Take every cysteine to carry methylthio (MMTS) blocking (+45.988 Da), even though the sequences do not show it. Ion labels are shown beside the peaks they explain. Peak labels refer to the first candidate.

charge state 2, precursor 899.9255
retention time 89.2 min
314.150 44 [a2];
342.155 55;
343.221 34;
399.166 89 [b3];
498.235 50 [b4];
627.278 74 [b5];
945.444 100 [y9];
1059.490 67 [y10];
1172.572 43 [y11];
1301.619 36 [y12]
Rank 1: [Delta:H(2)C(2)]-EWGVEINPGSM[Oxidation]DVPAR
Reliability: speculative
Other possibilities: [Delta:H(2)C(2)]-EWGVEINP[Oxidation]GSMDVPAR (speculative)

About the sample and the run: enzyme=trypsin. Instrument for these spectra: LTQ Orbitrap Elite.